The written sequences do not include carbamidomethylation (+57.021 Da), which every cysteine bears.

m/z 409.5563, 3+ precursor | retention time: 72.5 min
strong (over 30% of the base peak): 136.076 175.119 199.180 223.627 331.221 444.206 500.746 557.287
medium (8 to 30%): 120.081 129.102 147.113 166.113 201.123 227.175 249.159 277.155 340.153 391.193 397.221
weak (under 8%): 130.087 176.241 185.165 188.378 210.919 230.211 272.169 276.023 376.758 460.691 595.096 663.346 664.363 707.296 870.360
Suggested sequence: LLIYYN(+0.98)DRR
Estimated confidence: 0.98
Modified residues: deamidation on N6 | Mass error: +1.3 ppm | Intensity explained: 71% | Bonds covered: 6 of 8 | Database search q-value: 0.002 | Protein match: Anti-quaternary epitope monoclonal antibody light chain (F1D892) | Taxon: Macaca mulatta | Residues the ladder does not order: Y4-N6
Labelled peaks:
136.076	imm(Y)
166.113	y2++
175.119	y1
199.180	a2
223.627	y3++
227.175	b2
249.159	IY-CO internal
277.155	IY internal
331.221	y2
444.206	y6++
500.746	y7++
557.287	y8++

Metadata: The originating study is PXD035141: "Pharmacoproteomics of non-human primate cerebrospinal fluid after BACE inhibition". The sample under study is from Macaca mulatta. The sample: material: cerebrospinal fluid. The enzyme used for digestion was trypsin. The spectra come from Q Exactive, and fragmentation was by HCD.